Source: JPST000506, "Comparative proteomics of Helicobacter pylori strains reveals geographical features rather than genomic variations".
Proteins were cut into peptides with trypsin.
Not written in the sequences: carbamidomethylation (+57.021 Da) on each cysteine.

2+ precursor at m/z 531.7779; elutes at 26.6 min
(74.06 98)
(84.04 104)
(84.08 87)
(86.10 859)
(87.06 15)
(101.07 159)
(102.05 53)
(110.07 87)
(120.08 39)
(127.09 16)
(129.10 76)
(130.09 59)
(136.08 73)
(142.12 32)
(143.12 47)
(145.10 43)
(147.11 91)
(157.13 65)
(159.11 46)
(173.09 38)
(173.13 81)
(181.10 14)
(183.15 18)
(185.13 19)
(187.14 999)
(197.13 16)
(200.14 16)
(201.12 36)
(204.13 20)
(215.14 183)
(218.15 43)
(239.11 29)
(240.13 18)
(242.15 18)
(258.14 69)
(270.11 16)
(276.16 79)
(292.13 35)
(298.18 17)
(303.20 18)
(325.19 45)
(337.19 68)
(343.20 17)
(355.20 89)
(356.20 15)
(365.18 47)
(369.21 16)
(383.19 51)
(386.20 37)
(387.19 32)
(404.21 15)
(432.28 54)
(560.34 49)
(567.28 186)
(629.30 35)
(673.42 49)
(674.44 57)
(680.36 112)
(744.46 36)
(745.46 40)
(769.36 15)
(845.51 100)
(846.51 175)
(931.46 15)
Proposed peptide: [Gln->pyro-Glu]-QASLIYQEK
Conf.: high, 99%
Mods: cyclisation to pyroglutamate on the N-terminus
Calculated monoisotopic mass: 1061.5393 Da
Bonds covered: 6 of 8
Neutral mass: 1061.541 Da
Fragment ions:
147.11 → y(1)
276.16 → y(2)
404.21 → y(3)
567.28 → y(4)
680.36 → y(5)
270.11 → b(3)
383.19 → b(4)
129.10 → y(1)-H2O
130.09 → y(1)-NH3
258.14 → y(2)-H2O
386.20 → y(3)-H2O
387.19 → y(3)-NH3
365.18 → b(4)-H2O
84.04 → a(1)
355.20 → a(4)
84.08 → imm(K-NH3)
86.10 → imm(L/I)
101.07 → imm(Q)
102.05 → imm(E)
136.08 → imm(Y)
Looks chimeric with: TLTALQTLAK, 2+, precursor 530.32. Ions: b(2) 215.14, y(2) 218.15, y(4) 432.28, y(5) 560.34, y(6) 673.42, y(7) 744.46, y(8) 845.51